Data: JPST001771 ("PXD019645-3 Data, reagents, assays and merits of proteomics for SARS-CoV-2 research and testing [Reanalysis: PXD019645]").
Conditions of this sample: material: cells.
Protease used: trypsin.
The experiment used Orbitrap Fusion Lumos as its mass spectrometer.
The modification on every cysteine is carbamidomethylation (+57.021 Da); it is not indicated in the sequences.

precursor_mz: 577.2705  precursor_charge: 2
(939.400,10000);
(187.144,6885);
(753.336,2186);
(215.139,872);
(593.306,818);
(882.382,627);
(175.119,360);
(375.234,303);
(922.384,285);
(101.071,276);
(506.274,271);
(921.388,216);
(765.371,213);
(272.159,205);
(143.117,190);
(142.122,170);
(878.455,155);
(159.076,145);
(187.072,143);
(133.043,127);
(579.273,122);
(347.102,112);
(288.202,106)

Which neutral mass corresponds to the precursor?
(m/z − 1.00728) × 2 = 1152.526 Da.

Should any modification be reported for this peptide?
The answer is no.

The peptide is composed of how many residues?
The peptide has 10 residues.

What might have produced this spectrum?
* TIGECSMSLR: 99%

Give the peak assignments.
y1 175.119, y2 288.202, y3 375.234, y4 506.274, y5 593.306, y6 753.336, y7 882.382, y8 939.400, b2 215.139, b3 272.159, y8-18 921.388, a2 187.144, GE-28 internal 159.076, GE internal 187.072, GEC internal 347.102, immonium C(cam) 133.043

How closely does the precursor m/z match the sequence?
Taking 577.2706 as the calculated m/z, the error equals -0.2 ppm.

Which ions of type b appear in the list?
b2 and b3.

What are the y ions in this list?
y1, y2, y3, y4, y5, y6, y7 and y8.

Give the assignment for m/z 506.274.
The peak at m/z 506.274 is the ion y4, which here means the last 4 residues (MSLR), charge 1+.